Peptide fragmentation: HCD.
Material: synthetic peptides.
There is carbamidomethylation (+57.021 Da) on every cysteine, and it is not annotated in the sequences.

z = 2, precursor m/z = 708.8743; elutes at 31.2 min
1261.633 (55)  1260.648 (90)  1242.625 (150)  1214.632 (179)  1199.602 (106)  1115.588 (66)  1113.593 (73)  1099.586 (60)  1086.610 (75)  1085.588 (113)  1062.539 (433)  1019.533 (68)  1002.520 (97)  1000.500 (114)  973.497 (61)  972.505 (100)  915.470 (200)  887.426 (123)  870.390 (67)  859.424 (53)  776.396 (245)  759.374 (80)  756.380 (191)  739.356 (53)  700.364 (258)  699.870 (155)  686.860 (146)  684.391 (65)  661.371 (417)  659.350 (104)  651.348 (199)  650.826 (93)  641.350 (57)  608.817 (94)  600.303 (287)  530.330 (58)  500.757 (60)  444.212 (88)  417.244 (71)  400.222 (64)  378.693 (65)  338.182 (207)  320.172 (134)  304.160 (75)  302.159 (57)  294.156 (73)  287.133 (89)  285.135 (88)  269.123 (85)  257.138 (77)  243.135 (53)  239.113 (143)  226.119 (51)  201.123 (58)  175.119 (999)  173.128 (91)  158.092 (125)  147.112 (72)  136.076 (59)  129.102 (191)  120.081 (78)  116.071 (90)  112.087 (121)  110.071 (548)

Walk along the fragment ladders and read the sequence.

The precursor appears at m/z 708.8743 with charge 2+; its neutral mass is 1415.734 Da.

y series read C-terminus first; origin at water plus a proton (19.018):
y1 175.119: +156.101 = R
y2 304.160: +129.041 = E
y3 417.244: +113.084 = L/I
y4 530.330: +113.086 = L/I
y5 661.371: +131.041 = M
y6 776.396: +115.025 = D
Final y -> MH+: 640.35 = an unassigned stretch

We read the b series from the N-terminus, starting from a proton (1.007):
b2 201.123: +200.116 = a mass that would fit L/I + S, or T + V
b3 338.182: +137.059 = H
b5 641.350: +303.168 = a mass that would fit F + R
b6 756.380: +115.030 = D
b7 887.426: +131.046 = M
b8 1000.500: +113.074 = L/I
b9 1113.593: +113.093 = L/I
b10 1242.625: +129.032 = E
Gap between the last b ion and the whole peptide (MH+, less water): 156.11 = R

Partial sequence: [200.116 Da]H[303.168 Da]DMLLER. Read L as L or I.

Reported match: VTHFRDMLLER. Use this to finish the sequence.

Gap 200.116 -> VT (200.116)
Gap 303.168 -> FR (303.170)
The whole peptide comes to 1415.734 Da, against 1415.734 measured.

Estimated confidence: 0.99
Matched peaks: imm H at 110.07, imm R-NH3 at 112.09, imm F at 120.08, y1-NH3 at 158.09, a2 at 173.13, y1 at 175.12, b2 at 201.12, internal TH at 239.11, internal LE at 243.14, internal HF-CO at 257.14, internal HF at 285.14, y2-NH3 at 287.13, y2 at 304.16, b3-H2O at 320.17, b3 at 338.18, b6++ at 378.69, y3-NH3 at 400.22, y3 at 417.24, b7++ at 444.21, b8++ at 500.76, y4 at 530.33, y9-NH3++ at 600.30, y9++ at 608.82, b5 at 641.35, y10-NH3++ at 650.83, y5 at 661.37, precursor-H2O++ at 699.87, precursor-NH3++ at 700.36, b6-NH3 at 739.36, b6 at 756.38, y6-NH3 at 759.37, y6 at 776.40, a7 at 859.42, b7-NH3 at 870.39, b7 at 887.43, y7-NH3 at 915.47, a8 at 972.51, b8 at 1000.50, y8-NH3 at 1062.54, a9 at 1085.59, b9 at 1113.59, y9-NH3 at 1199.60, a10 at 1214.63, b10 at 1242.63